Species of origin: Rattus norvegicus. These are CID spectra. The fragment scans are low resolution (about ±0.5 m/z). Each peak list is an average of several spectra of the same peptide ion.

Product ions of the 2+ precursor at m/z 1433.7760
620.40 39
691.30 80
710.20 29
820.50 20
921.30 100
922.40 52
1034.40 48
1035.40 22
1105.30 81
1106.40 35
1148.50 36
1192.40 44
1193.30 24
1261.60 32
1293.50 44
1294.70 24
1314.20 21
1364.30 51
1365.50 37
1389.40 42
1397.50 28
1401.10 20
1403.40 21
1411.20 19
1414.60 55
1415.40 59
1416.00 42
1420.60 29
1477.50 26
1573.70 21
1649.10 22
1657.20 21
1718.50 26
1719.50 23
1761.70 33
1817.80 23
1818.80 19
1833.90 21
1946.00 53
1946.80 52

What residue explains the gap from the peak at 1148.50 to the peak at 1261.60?
The gap amounts to 113.10; the matching residue is leucine or isoleucine (L/I) at residue mass 113.08.

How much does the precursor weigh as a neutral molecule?
2865.537 Da, from (m/z − 1.00728) × 2.

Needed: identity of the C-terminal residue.
K = lysine.

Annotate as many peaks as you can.
691.30: y6 | 921.30: y8 +TE | 1034.40: y9 +I | 1105.30: y10 +A | 1192.40: y11 +S | 1293.50: y12 +T | 1364.30: y13 +A | 1477.50: y14 +L | 1718.50: y16 +IQ | 1817.80: y17 +V | 710.20: b7 | 1148.50: b11 | 1261.60: b12 +I | 1573.70: b15 +QLA | 1761.70: b17 +TS | 1946.00: b19 +AI | 922.40: y8 iso1 | 1035.40: y9 iso1 | 1106.40: y10 iso1 | 1193.30: y11 iso1 | 1294.70: y12 iso1 | 1365.50: y13 iso1 | 1719.50: y16 iso1 | 1818.80: y17 iso1 | 1946.80: b19 iso1

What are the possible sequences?
LLDVVGLPELVIQLATSAITEAGDDWK
Match probability: 99%

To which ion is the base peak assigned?
Assignment for m/z 921.30: y8, i.e. the last 8 residues (TEAGDDWK), charge 1+.

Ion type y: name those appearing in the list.
y6, y8, y9, y10, y11, y12, y13, y14, y16 and y17.